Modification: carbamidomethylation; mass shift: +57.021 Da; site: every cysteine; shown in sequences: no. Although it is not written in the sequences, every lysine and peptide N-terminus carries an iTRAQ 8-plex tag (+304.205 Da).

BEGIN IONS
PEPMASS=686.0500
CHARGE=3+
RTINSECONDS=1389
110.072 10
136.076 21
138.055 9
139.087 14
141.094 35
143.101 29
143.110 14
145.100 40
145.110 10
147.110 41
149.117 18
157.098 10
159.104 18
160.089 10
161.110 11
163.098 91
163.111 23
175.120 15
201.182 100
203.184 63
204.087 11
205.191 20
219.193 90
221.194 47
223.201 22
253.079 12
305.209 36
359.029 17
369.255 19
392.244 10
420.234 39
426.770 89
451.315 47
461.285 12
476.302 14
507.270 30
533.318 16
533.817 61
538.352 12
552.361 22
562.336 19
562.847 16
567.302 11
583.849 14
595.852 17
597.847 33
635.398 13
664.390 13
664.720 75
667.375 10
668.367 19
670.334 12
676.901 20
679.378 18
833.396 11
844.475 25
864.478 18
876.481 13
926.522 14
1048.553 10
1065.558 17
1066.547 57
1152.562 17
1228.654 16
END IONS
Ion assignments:
mz,ion
451.315,y1+
552.361,y2+
369.255,b1++
426.770,b2++
476.302,b3++
533.817,b4++
597.847,b6++
679.378,b7++
635.398,y3-CH4SO+
926.522,y6-CH4SO+
664.720,precursor-CH4SO+++
136.076,imm. Y
305.209,whole tag
Putative IDs:
  KDVDGAYM(ox)TK: near certain, 99%
Molecular formula: C69[13C]21H150N21[15N]3O27S | Calculated mass: 2055.1439 Da | Intensity explained: 27% | Backbone bonds with an ion: 8 of 9 | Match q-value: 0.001 | Protein match: Keratin, type II cytoskeletal 1 (KRT1, P04264) | Organism: Homo sapiens | Measured neutral mass: 2055.128 Da | Order taken from the database: G5-A6

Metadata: The sample under study is from Penaeus vannamei. Enzymatic digestion was performed using trypsin. The mass spectrometer was Q Exactive HF.